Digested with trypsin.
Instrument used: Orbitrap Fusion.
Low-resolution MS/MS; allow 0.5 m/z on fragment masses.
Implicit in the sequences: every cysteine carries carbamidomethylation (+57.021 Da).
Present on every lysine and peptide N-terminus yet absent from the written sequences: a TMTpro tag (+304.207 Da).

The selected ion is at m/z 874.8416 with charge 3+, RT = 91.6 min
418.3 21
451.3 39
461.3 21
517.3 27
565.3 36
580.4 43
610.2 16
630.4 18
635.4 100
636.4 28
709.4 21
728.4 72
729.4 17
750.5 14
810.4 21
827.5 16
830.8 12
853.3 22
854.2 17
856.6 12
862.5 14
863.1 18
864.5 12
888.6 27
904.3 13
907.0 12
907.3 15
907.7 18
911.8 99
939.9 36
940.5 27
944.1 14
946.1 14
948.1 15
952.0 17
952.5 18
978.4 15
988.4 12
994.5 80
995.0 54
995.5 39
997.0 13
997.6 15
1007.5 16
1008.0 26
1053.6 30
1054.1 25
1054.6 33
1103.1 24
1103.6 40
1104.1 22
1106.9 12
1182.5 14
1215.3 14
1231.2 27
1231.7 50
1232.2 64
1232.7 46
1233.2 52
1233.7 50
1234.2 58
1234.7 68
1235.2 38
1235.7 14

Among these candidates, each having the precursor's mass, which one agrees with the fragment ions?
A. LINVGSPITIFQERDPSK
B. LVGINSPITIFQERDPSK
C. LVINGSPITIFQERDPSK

Answer: C

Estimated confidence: 99%
Ion assignments:
- 418.3: b1
- 451.3: y1
- 517.3: b2
- 630.4: b3
- 635.4: y3
- 636.4: y3 iso1
- 750.5: y4
- 888.6: b6
- 911.8: y13++
- 939.9: y14++
- 994.5: b15++
- 997.0: y15++
- 1053.6: y16++
- 1103.6: y17++